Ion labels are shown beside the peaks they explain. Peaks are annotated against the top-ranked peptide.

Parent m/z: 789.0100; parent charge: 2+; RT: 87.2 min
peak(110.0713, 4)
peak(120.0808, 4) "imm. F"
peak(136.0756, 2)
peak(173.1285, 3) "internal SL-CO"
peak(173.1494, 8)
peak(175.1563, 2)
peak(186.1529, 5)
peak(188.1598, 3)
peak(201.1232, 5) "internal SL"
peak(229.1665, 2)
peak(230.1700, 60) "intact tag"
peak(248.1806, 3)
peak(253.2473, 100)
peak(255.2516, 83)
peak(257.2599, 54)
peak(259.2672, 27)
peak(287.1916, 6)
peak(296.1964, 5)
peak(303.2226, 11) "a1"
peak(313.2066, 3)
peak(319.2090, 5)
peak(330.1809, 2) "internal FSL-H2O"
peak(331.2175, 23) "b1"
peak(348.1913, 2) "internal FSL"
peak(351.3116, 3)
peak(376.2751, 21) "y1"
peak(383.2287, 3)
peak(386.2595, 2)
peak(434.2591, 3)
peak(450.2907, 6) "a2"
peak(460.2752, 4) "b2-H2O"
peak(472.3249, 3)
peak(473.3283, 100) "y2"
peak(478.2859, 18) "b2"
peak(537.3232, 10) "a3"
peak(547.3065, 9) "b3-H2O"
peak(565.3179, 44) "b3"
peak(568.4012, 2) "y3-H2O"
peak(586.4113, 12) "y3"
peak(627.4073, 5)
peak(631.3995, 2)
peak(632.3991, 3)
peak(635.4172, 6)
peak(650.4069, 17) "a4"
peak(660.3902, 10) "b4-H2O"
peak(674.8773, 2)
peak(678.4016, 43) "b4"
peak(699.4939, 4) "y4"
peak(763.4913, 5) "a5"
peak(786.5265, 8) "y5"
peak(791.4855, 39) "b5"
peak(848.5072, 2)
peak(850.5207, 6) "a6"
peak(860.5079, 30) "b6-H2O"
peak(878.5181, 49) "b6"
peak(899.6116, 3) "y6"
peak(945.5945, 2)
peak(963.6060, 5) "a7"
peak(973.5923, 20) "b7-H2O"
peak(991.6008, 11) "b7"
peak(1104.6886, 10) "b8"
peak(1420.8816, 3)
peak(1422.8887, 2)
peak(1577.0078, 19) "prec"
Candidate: (tmt)-TFSLLSLLPK(tmt) - 0.99
PTMs: a TMT 6/10/11-plex tag on the N-terminus and a TMT 6/10/11-plex tag on K10
Intensity explained: 64%
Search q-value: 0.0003
Precursor neutral mass: 1576.005 Da
Stretches of unproven order: none

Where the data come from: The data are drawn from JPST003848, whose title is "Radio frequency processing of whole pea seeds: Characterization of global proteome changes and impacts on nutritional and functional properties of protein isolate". organism=Lathyrus oleraceus subsp. oleraceus. The protease used was trypsin. The data come from Q Exactive.